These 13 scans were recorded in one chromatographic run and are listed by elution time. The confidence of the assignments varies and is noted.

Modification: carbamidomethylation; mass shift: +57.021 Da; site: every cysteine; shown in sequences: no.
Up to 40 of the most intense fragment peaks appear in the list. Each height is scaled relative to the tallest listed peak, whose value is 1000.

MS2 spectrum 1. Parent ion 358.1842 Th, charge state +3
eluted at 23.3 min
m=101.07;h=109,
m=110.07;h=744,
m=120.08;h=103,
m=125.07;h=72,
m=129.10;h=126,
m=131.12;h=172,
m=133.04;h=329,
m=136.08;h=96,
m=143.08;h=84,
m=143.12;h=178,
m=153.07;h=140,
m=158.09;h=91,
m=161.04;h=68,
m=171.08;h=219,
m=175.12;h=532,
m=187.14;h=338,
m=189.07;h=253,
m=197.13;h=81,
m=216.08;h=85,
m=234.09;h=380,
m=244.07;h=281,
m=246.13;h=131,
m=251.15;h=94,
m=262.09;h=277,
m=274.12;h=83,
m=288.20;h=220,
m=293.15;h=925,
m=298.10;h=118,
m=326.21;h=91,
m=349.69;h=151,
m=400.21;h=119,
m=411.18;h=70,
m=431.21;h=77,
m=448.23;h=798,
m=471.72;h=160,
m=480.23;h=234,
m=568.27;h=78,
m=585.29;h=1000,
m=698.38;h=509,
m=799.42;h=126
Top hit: ICTLHCIR (very high, 99%)
Modifications: only the fixed ones
Molecular formula: C44H77N15O12S2
Error: -0.9 ppm
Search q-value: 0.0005
Order not fixed by the main ion series: none
Peak labels: imm(H) (110.07); imm(C(cam)) (133.04); y(1)-NH3 (158.09); y(1) (175.12); internal-CT-CO (234.09); internal-CT-H2O (244.07); a(2) (246.13); internal-LH (251.15); internal-CT (262.09); b(2) (274.12); y(2) (288.20); y(4)++ (293.15); internal-HC (298.10); y(5)++ (349.69); y(6)++ (400.21); internal-LHC (411.18); y(3)-NH3 (431.21); y(3) (448.23); y(7)-NH3++ (471.72); y(7)++ (480.23); y(4)-NH3 (568.27); y(4) (585.29); y(5) (698.38); y(6) (799.42)

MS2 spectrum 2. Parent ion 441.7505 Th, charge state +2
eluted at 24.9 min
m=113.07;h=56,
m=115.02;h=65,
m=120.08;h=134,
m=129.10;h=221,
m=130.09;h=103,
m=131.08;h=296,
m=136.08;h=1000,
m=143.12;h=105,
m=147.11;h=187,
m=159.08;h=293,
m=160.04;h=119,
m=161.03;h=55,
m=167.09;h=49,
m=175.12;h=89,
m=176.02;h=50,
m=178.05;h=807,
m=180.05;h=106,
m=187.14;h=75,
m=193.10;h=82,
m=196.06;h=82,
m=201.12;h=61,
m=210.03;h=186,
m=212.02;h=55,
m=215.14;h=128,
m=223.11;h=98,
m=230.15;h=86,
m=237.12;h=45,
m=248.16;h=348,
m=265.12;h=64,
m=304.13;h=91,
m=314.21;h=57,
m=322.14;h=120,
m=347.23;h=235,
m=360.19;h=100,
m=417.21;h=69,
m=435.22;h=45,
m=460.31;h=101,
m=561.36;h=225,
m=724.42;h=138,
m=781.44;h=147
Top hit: TGYTIVTK (very high, 99%)
Modifications: none
Molecular formula: C40H67N9O13
Error: +0.7 ppm
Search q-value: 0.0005
Source protein: GON domain-containing protein (A0A1I8G1P9)
Order not fixed by the main ion series: none
Peak labels: y(1)-H2O (129.10); y(1)-NH3 (130.09); a(2) (131.08); imm(Y) (136.08); y(1) (147.11); b(2) (159.08); internal-TI-CO (187.14); internal-VT (201.12); internal-TI (215.14); y(2)-H2O (230.15); internal-YT-CO (237.12); y(2) (248.16); internal-YT (265.12); b(3)-H2O (304.13); internal-TIV (314.21); b(3) (322.14); y(3) (347.23); internal-GYTI (435.22); y(4) (460.31); y(5) (561.36); y(6) (724.42); y(7) (781.44)

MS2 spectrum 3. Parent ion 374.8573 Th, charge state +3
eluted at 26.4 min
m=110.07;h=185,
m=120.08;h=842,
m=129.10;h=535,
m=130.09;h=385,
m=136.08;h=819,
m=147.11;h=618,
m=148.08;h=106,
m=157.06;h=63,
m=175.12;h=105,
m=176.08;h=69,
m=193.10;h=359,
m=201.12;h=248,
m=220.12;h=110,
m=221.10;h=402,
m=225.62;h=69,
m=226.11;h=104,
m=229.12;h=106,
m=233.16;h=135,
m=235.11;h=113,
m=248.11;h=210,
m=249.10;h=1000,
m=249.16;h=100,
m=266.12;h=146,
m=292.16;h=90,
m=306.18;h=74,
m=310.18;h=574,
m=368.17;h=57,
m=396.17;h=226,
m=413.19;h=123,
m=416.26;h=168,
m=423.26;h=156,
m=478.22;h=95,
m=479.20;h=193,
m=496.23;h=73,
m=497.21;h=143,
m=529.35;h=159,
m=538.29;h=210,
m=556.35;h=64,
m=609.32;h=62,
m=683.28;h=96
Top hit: QHFTADLYK (very high, 99%)
Modifications: none
Molecular formula: C52H75N13O15
Error: -0.4 ppm
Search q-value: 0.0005
Order not fixed by the main ion series: Q1-H2
Peak labels: imm(H) (110.07); imm(F) (120.08); y(1)-H2O (129.10); y(1)-NH3 (130.09); imm(Y) (136.08); y(1) (147.11); internal-DL-CO (201.12); internal-DL (229.12); b(2)-H2O (248.11); b(2)-NH3 (249.10); b(2) (266.12); y(2)-H2O (292.16); y(2) (310.18); b(3)-NH3 (396.17); b(3) (413.19); y(3) (423.26); b(4)-H2O (496.23); b(4)-NH3 (497.21); y(4) (538.29); y(5) (609.32); b(6)-NH3 (683.28)

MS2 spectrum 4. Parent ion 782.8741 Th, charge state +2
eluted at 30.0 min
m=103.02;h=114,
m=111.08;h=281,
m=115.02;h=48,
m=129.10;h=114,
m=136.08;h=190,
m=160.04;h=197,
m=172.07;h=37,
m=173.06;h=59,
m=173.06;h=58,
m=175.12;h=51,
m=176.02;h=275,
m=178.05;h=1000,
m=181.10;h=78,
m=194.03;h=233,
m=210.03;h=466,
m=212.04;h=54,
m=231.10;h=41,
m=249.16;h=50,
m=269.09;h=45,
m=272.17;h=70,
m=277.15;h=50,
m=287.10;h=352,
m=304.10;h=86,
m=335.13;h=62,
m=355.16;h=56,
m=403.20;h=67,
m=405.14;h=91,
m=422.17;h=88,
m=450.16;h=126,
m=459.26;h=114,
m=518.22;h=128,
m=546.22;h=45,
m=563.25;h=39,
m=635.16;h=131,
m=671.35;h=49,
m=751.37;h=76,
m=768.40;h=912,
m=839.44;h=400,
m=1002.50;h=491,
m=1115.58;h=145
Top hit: DGNYLYAPPSSQPR (very high, 99%)
Modifications: none
Molecular formula: C69H101N19O23
Error: +1.2 ppm
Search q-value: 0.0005
Order not fixed by the main ion series: D1-G2, P9-Q12
Peak labels: imm(Y) (136.08); internal-GN (172.07); b(2) (173.06); y(1) (175.12); internal-YL-CO (249.16); b(3)-H2O (269.09); y(2) (272.17); internal-YL (277.15); b(3) (287.10); internal-GNY (335.13); a(4) (422.17); b(4) (450.16); b(5)-NH3 (546.22); b(5) (563.25); y(6) (671.35); y(7)-NH3 (751.37); y(7) (768.40); y(8) (839.44); y(9) (1002.50); y(10) (1115.58)

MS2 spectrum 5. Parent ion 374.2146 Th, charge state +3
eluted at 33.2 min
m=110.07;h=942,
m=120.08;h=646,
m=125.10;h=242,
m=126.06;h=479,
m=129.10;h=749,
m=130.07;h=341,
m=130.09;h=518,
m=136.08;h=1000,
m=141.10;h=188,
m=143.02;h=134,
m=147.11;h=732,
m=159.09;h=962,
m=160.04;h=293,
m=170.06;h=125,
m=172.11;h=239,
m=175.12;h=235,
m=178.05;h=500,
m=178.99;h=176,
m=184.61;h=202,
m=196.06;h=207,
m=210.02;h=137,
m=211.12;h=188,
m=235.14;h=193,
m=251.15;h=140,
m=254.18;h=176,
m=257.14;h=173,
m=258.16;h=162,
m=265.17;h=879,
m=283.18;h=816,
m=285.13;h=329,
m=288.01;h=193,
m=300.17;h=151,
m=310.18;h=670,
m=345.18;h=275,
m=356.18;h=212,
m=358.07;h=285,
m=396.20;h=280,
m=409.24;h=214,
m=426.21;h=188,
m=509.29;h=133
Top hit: KFHLWVYK (high, 90%)
Modifications: none
Molecular formula: C58H81N13O10
Error: -0.9 ppm
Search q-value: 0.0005
Order not fixed by the main ion series: K1-W5
Peak labels: imm(H) (110.07); imm(F) (120.08); y(1)-H2O (129.10); y(1)-NH3 (130.09); imm(Y) (136.08); y(1) (147.11); imm(W) (159.09); internal-HL (251.15); internal-FH-CO (257.14); b(2)-H2O (258.16); internal-FH (285.13); internal-LW (300.17); y(2) (310.18); b(3)-NH3 (396.20); y(3) (409.24); b(4)-NH3 (509.29)

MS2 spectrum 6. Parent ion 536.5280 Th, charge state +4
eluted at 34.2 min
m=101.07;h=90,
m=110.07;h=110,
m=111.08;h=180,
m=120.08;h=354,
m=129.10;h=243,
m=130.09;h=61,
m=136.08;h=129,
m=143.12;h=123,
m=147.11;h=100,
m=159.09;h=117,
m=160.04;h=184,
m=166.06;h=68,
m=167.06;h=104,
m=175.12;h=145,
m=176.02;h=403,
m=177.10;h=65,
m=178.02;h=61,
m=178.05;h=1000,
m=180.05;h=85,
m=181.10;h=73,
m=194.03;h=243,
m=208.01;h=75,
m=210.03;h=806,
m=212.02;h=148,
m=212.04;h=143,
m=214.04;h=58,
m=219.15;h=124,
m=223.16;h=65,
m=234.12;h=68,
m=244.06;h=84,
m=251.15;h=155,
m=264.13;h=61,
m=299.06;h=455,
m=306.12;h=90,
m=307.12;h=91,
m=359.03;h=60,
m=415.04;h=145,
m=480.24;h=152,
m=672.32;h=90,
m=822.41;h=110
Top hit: FVQAQLLSGCDKLELHER (low, 60%); or something unlisted (low, 40%)
Peak labels: imm(Q) (101.07); imm(H) (110.07); imm(F) (120.08); y(1) (175.12); a(2) (219.15); y(11)++ (672.32)

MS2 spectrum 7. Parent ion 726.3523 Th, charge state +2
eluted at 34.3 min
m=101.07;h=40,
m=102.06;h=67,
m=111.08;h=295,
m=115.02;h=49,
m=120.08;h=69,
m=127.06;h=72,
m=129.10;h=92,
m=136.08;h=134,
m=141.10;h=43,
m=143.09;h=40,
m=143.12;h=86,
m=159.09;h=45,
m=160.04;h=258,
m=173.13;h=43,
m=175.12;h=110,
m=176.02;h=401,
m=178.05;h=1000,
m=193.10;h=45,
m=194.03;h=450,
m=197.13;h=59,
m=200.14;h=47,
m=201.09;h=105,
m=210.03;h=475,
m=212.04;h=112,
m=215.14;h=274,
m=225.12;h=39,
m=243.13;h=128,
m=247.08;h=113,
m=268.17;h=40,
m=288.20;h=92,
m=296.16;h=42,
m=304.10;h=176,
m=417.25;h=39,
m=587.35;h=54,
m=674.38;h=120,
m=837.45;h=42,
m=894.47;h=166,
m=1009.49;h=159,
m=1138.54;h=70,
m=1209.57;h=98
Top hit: ELAEDGYSGIELR (very high, 99%)
Modifications: none
Molecular formula: C62H98N16O24
Error: -2.7 ppm
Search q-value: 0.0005
Order not fixed by the main ion series: E1-L2, G9-I10
Peak labels: a(1) (102.06); imm(Y) (136.08); y(1) (175.12); a(2) (215.14); b(2)-H2O (225.12); b(2) (243.13); y(2) (288.20); b(3)-H2O (296.16); y(3) (417.25); y(5) (587.35); y(6) (674.38); y(7) (837.45); y(8) (894.47); y(9) (1009.49); y(10) (1138.54); y(11) (1209.57)

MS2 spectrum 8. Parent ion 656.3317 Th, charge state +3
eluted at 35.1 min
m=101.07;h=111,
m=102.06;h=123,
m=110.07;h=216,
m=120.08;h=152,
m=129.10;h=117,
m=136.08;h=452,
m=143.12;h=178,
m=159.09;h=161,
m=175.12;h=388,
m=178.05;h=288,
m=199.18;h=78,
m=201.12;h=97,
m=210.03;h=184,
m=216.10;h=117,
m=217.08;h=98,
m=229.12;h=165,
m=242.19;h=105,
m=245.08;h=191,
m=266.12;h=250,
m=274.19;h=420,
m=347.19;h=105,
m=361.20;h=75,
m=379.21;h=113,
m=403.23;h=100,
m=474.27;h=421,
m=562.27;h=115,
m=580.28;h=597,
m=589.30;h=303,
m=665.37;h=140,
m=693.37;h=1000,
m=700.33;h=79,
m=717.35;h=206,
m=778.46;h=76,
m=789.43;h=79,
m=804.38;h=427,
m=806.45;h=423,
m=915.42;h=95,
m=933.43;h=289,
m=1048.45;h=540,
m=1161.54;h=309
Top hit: HQLSNLLLDESQDAEVR (very high, 99%)
Modifications: none
Molecular formula: C82H135N25O31
Error: -1.2 ppm
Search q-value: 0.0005
Order not fixed by the main ion series: H1-Q2, S4-N5
Peak labels: imm(Q) (101.07); imm(E) (102.06); imm(H) (110.07); y(1) (175.12); internal-LS (201.12); internal-SQ (216.10); internal-ES (217.08); internal-LD (229.12); internal-DE (245.08); b(2) (266.12); y(2) (274.19); b(6)++ (347.19); b(3)-H2O (361.20); b(3) (379.21); y(3) (403.23); y(4) (474.27); b(5)-H2O (562.27); b(5) (580.28); y(5) (589.30); a(6) (665.37); b(6) (693.37); y(6)-NH3 (700.33); y(6) (717.35); a(7) (778.46); b(7)-NH3 (789.43); y(7) (804.38); b(7) (806.45); y(8)-H2O (915.42); y(8) (933.43); y(9) (1048.45); y(10) (1161.54)

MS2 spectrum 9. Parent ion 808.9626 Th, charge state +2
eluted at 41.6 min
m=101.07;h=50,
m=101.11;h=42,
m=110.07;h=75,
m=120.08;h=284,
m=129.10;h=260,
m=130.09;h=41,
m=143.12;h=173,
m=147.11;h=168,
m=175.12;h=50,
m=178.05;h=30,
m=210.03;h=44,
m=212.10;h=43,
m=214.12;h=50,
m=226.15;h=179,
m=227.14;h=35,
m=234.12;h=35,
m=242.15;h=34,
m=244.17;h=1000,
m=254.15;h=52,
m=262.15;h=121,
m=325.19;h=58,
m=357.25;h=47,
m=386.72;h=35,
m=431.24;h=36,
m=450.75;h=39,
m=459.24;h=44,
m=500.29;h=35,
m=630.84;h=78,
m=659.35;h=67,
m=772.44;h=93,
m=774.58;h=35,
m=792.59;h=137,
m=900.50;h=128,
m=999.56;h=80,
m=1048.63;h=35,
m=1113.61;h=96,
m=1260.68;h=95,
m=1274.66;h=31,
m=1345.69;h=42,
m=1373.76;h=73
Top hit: KGCLSLLQVNFIPK (very high, 99%)
Modifications: only the fixed ones
Molecular formula: C74H125N19O19S
Error: -0.8 ppm
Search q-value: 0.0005
Order not fixed by the main ion series: K1-L4, S5-L6
Peak labels: imm(Q) (101.07); a(1) (101.11); imm(F) (120.08); y(1)-H2O (129.10); y(1)-NH3 (130.09); y(1) (147.11); internal-VN (214.12); y(2)-H2O (226.15); y(2)-NH3 (227.14); internal-LQ (242.15); y(2) (244.17); y(3) (357.25); b(7)++ (386.72); a(4) (431.24); b(8)++ (450.75); b(4) (459.24); b(9)++ (500.29); b(11)++ (630.84); b(6) (659.35); b(7) (772.44); b(8) (900.50); b(9) (999.56); b(10) (1113.61); b(11) (1260.68); b(12) (1373.76)

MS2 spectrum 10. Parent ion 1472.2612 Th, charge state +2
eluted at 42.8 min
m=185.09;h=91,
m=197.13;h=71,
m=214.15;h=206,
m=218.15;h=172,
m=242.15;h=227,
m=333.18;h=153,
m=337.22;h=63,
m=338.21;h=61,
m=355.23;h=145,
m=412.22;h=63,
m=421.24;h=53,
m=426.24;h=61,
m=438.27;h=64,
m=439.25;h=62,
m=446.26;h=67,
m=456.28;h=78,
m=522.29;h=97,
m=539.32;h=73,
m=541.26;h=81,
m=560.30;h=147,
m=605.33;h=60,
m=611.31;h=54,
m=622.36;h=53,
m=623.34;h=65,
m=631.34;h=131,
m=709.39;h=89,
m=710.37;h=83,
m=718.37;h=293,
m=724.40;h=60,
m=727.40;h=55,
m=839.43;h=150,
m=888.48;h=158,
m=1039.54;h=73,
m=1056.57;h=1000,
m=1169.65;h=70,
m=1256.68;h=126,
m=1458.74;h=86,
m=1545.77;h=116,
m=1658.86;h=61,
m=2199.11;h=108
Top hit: QILTTTSPSLNELSSDSLPAGLSANIDAK (very high, 99%)
Modifications: none
Molecular formula: C125H211N33O48
Error: -0.2 ppm
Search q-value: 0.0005
Order not fixed by the main ion series: Q1-I2, T5-S7, P8-E12, S15-D16, P19-A20, G21-L22, A28-K29
Peak labels: internal-SP (185.09); a(2) (214.15); y(2) (218.15); b(2) (242.15); y(3) (333.18); b(3)-H2O (337.22); b(3)-NH3 (338.21); b(3) (355.23); internal-PSLN (412.22); internal-PAGLS (426.24); b(4)-H2O (438.27); b(4)-NH3 (439.25); y(4) (446.26); b(4) (456.28); b(5)-H2O (539.32); internal-PSLNE (541.26); y(5) (560.30); y(6) (631.34); y(7) (718.37); b(7)-H2O (727.40); y(9) (888.48); y(11)-NH3 (1039.54); y(11) (1056.57); y(12) (1169.65); y(13) (1256.68); y(15) (1458.74); y(16) (1545.77); y(17) (1658.86); y(22) (2199.11)

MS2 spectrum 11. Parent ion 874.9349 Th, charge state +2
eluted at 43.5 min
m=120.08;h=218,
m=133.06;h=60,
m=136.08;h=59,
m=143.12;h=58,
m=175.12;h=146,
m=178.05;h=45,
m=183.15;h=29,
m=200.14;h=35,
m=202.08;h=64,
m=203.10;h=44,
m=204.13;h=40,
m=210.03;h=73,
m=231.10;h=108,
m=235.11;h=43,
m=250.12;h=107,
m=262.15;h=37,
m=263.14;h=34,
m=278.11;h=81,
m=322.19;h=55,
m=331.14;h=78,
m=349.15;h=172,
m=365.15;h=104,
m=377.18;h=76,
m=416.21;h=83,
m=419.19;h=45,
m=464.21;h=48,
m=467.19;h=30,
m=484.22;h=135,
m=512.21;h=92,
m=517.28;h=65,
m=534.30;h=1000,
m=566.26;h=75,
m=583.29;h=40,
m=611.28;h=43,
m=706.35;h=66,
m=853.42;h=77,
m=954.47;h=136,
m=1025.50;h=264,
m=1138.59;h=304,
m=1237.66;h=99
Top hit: FSNYVIATFGDPYVR (very high, 99%)
Modifications: none
Molecular formula: C83H117N19O23
Error: -1.0 ppm
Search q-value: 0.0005
Source protein: VWFA domain-containing protein (BOX15_Mlig022224g1, A0A267GJ37)
Order not fixed by the main ion series: F1-S2, G10-D11, P12-V14
Peak labels: imm(F) (120.08); imm(Y) (136.08); y(1) (175.12); internal-SN (202.08); b(2) (235.11); internal-NY-CO (250.12); internal-YV (263.14); internal-NY (278.11); b(3)-H2O (331.14); b(3) (349.15); internal-SNY (365.15); internal-NYV (377.18); internal-SNYV (464.21); a(4) (484.22); b(4) (512.21); y(4)-NH3 (517.28); y(4) (534.30); a(5) (583.29); b(5) (611.28); y(6) (706.35); y(7) (853.42); y(8) (954.47); y(9) (1025.50); y(10) (1138.59); y(11) (1237.66)

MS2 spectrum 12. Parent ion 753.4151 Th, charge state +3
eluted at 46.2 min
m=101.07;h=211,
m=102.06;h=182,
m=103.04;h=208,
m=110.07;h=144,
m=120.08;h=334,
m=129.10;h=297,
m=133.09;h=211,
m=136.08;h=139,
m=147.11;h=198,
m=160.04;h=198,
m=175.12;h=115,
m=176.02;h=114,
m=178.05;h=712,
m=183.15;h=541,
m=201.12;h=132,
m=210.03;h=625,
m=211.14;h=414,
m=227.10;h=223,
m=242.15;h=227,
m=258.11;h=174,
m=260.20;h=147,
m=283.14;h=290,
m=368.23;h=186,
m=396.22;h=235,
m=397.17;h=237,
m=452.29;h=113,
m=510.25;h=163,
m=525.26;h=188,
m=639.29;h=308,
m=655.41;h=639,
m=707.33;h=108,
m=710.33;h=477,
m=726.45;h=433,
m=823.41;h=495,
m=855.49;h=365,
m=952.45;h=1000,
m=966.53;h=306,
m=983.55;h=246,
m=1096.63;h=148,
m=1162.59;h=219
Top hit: CVHLEALEPLLQEAPANILK (very high, 99%)
Modifications: only the fixed ones
Molecular formula: C101H168N26O30S
Error: +4.2 ppm
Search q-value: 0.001
Order not fixed by the main ion series: C1-H3, P15-I18
Peak labels: imm(Q) (101.07); imm(E) (102.06); imm(H) (110.07); y(1)-H2O (129.10); y(1) (147.11); internal-PL-CO (183.15); internal-PL (211.14); internal-EP (227.10); internal-LQ (242.15); internal-QE (258.11); y(2) (260.20); internal-PAN (283.14); internal-PANI (396.22); b(3) (397.17); internal-PLLQ (452.29); b(4) (510.25); b(9)++ (525.26); b(5) (639.29); y(6) (655.41); b(6) (710.33); y(7) (726.45); b(7) (823.41); y(8) (855.49); b(8) (952.45); y(9)-NH3 (966.53); y(9) (983.55); y(10) (1096.63); b(10) (1162.59)

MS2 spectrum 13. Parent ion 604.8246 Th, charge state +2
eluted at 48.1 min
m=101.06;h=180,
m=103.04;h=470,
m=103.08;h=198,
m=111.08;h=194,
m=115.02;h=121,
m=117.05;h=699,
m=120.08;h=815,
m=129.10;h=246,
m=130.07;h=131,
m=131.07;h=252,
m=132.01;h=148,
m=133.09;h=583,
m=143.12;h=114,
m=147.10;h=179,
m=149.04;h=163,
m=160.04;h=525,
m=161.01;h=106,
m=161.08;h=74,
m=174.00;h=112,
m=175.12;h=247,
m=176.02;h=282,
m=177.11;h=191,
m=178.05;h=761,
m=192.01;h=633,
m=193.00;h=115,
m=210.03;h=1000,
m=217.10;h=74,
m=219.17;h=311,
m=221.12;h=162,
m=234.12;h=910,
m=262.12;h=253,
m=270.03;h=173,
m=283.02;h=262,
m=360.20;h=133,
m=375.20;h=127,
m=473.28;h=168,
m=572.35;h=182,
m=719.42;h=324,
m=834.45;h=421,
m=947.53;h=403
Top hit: NFLDFVLANR (very high, 99%)
Modifications: none
Molecular formula: C56H85N15O15
Error: -0.3 ppm
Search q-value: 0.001
Order not fixed by the main ion series: N1-F2, A8-N9
Peak labels: imm(F) (120.08); y(1) (175.12); a(2) (234.12); b(2) (262.12); y(3) (360.20); b(3) (375.20); y(4) (473.28); y(5) (572.35); y(6) (719.42); y(7) (834.45); y(8) (947.53)

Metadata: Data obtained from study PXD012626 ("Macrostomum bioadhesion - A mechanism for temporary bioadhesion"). The sample was sourced from Macrostomum lignano. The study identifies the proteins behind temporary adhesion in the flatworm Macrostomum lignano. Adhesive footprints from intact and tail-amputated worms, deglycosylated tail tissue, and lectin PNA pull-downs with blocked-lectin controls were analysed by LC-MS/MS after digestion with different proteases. Sample details: strain: DV1; material: adhesive footprints. The proteins had been digested by trypsin. Acquisition details: instrument Q Exactive, fragmentation HCD.